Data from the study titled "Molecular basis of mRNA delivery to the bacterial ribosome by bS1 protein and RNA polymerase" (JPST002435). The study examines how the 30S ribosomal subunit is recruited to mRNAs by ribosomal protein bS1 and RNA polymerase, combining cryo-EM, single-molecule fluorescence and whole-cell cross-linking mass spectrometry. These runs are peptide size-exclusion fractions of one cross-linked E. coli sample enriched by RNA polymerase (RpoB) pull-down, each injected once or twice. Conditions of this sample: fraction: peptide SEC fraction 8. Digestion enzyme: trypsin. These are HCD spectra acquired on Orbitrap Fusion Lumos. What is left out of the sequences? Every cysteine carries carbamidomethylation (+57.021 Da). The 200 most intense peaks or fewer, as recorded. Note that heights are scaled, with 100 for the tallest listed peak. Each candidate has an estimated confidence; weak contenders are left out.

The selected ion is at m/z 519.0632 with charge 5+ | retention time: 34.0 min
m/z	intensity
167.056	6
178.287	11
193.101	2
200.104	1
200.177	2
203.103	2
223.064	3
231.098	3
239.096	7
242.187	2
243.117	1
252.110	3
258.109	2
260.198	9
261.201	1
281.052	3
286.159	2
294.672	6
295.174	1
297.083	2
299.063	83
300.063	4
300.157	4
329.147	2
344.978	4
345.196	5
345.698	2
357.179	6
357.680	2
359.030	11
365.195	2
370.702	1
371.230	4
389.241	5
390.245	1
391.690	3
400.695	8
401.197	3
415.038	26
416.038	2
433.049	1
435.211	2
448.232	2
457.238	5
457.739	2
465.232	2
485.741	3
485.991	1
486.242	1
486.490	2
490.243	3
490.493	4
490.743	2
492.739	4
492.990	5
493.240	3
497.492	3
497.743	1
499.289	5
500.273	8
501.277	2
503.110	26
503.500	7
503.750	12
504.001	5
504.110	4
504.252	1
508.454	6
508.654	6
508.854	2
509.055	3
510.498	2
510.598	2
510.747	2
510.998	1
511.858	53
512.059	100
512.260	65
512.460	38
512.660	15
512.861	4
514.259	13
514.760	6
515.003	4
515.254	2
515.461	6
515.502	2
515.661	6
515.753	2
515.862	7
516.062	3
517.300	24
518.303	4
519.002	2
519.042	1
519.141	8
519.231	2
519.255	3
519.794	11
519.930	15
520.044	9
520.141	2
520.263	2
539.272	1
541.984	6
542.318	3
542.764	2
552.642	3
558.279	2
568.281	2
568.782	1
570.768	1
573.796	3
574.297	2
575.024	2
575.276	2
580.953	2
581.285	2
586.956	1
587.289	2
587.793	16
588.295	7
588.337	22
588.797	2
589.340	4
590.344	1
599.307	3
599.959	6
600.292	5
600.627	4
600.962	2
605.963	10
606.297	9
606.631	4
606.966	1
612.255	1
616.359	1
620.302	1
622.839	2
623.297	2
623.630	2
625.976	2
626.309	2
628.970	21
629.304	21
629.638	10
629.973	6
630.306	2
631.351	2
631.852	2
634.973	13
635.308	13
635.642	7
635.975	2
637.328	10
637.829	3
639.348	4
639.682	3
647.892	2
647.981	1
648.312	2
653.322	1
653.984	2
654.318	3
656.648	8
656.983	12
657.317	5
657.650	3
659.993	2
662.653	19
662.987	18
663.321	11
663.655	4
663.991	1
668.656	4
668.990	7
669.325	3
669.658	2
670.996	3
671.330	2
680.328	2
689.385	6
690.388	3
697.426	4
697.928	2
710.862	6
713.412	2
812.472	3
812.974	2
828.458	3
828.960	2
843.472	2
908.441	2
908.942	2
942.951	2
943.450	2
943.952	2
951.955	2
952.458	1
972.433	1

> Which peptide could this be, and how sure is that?
HNLPHNSLNFVFHGGSGSTAQEIK
How sure: confident

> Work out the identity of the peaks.
242.187 = y2-H2O | 252.110 = b2 | 260.198 = y2 | 261.201 = y2 isotope | 286.159 = y5-NH3++ | 294.672 = y5++ | 295.174 = y5++ isotope | 300.157 = b5++ | 329.147 = int. AQE | 345.196 = y6++ | 345.698 = y6++ isotope | 357.179 = b6++ | 357.680 = b6++ isotope | 365.195 = b3 | 371.230 = y3-H2O | 389.241 = y3 | 390.245 = y3 isotope | 391.690 = b7-H2O++ | 400.695 = b7++ | 401.197 = b7++ isotope | 448.232 = b8-H2O++ | 457.238 = b8++ | 457.739 = b8++ isotope | 499.289 = y4-H2O | 500.273 = y4-NH3 | 501.277 = y4-NH3 isotope | 514.259 = b9++ | 514.760 = b9++ isotope | 515.461 = prec-H2O^5 | 515.661 = prec-NH3^5 | 515.862 = prec-NH3^5 isotope | 516.062 = prec-NH3^5 2nd isotope | 517.300 = y4 | 518.303 = y4 isotope | 586.956 = b16+++ | 587.289 = b16+++ isotope | 587.793 = b10++ | 588.295 = b10++ isotope | 588.337 = y5 | 588.797 = b10++ 2nd isotope | 589.340 = y5 isotope | 590.344 = y5 2nd isotope | 599.307 = b5 | 605.963 = b17+++ | 606.297 = b17+++ isotope | 606.631 = b17+++ 2nd isotope | 606.966 = b17+++ 3rd isotope | 634.973 = b18+++ | 635.308 = b18+++ isotope | 635.642 = b18+++ 2nd isotope | 635.975 = b18+++ 3rd isotope | 637.328 = b11++ | 637.829 = b11++ isotope | 663.321 = int. PHNSLN | 668.656 = b19+++ | 668.990 = b19+++ isotope | 669.325 = b19+++ 2nd isotope | 669.658 = b19+++ 3rd isotope | 689.385 = y6 | 690.388 = y6 isotope | 710.862 = b12++ | 908.441 = b17++ | 908.942 = b17++ isotope | 942.951 = b18-H2O++ | 943.450 = b18-H2O++ isotope | 943.952 = b18-H2O++ 2nd isotope | 951.955 = b18++ | 952.458 = b18++ isotope